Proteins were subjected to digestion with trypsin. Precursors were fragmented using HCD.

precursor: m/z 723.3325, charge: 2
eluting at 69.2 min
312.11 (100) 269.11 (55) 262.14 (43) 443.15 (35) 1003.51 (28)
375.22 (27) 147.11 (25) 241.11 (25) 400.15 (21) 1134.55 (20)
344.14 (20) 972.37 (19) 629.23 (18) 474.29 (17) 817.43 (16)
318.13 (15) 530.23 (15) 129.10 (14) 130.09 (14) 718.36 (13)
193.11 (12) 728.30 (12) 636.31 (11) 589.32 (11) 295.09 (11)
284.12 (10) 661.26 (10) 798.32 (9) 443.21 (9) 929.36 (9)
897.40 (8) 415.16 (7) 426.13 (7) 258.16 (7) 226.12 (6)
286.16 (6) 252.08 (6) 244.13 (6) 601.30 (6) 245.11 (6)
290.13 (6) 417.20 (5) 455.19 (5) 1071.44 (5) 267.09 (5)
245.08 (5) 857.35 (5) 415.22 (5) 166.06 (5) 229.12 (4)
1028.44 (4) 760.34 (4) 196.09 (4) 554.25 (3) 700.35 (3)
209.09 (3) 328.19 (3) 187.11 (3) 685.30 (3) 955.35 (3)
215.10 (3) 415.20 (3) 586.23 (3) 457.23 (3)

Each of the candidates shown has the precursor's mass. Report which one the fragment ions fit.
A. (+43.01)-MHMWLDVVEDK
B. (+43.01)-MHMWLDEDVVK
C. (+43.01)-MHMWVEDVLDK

The answer is C. b and y ions matched to peaks: 11 for A, 10 for B and 17 for C.

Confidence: confident
Peak identities: 147.11 (y1); 262.14 (y2); 375.22 (y3); 474.29 (y4); 589.32 (y5); 718.36 (y6); 817.43 (y7); 1003.51 (y8); 1134.55 (y9); 636.31 (y10^2+); 312.11 (b2); 443.15 (b3); 629.23 (b4); 728.30 (b5); 857.35 (b6); 972.37 (b7); 1071.44 (b8); 129.10 (y1-H2O); 130.09 (y1-NH3); 244.13 (y2-H2O); 245.11 (y2-NH3); 286.16 (y5-H2O^2+); 700.35 (y6-H2O); 284.12 (a2); 415.16 (a3); 187.11 (internal DV-CO); 215.10 (internal DV); 229.12 (internal VE); 241.11 (internal HM-CO); 245.08 (internal ED); 269.11 (internal HM); 290.13 (internal MW-CO); 318.13 (internal MW); 328.19 (internal DVL); 344.14 (internal VED); 415.20 (internal WVE); 417.20 (internal MWV); 443.21 (internal VEDV); 455.19 (internal HMW); 457.23 (internal EDVL); 530.23 (internal WVED); 554.25 (internal HMWV)